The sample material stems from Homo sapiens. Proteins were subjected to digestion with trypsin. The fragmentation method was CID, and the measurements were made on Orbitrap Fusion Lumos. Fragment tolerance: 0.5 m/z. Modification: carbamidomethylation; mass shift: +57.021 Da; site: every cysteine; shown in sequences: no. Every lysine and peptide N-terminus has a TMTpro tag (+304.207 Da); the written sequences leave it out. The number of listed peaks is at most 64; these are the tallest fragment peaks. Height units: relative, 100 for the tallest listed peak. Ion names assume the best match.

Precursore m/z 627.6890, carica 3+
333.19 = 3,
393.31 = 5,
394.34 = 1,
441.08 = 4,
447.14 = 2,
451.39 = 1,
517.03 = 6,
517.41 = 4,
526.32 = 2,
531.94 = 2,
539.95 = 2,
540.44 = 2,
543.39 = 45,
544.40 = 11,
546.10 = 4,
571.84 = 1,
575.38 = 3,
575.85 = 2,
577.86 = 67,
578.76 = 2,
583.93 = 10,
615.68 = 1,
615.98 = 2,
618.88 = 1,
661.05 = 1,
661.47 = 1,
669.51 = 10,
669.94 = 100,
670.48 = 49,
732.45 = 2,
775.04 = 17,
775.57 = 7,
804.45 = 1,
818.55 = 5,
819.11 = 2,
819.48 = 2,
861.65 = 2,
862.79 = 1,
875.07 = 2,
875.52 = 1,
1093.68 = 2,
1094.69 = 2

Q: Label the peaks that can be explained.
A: 333.19 = y3 +SIN | 543.39 = y5 +PI | 531.94 = y7(2+) +SK | 575.38 = y8(2+) +S | 732.45 = b5 | 669.94 = b8(2+) +SSK | 775.04 = b10(2+) +PI | 818.55 = b11(2+) +S | 875.07 = b12(2+) +I | 526.32 = y5-NH3 | 544.40 = y5+i

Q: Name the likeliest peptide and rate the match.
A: {"GDSPASSKPISIN": "very strong"}